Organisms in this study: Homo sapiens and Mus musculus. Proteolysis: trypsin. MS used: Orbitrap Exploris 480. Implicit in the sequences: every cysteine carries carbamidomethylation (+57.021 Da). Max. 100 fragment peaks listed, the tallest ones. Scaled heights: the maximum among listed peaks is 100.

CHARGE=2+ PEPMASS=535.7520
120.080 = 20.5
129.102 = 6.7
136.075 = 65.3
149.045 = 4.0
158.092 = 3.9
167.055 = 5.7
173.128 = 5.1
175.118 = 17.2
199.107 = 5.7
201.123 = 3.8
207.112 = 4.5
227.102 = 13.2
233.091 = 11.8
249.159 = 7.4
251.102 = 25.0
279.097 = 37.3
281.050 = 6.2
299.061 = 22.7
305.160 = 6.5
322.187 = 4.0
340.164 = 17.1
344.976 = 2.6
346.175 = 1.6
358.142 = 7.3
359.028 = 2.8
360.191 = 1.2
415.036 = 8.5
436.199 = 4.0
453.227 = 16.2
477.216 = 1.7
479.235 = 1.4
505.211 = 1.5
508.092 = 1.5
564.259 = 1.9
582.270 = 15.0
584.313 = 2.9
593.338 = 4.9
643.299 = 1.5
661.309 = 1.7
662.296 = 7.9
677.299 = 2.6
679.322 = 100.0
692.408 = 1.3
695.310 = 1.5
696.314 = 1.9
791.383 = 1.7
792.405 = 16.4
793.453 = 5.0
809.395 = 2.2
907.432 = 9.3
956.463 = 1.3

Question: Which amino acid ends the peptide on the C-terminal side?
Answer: Arginine (R).

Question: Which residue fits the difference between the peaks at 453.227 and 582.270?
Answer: The observed gap, 129.043, agrees with the residue mass of glutamate (E), 129.043.

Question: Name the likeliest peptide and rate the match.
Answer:
  YDIPEMFR (99%)

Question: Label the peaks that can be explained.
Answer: 679.32 -> y5, 136.08 -> imm. Y, 279.10 -> b2, 251.10 -> a2, 120.08 -> imm. F, 175.12 -> y1, 340.16 -> y5++, 792.41 -> y6, 453.23 -> y3, 582.27 -> y4, 227.10 -> internal PE, 907.43 -> y7, 662.30 -> y5-NH3, 358.14 -> internal PEM, 305.16 -> y2-NH3, 199.11 -> internal PE-CO, 436.20 -> y3-NH3, 322.19 -> y2, 158.09 -> y1-NH3, 564.26 -> y4-H2O, 661.31 -> y5-H2O, 505.21 -> internal PEMF

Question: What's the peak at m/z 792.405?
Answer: Peak at m/z 792.405, assigned y6: the last 6 residues (IPEMFR), charge 1+.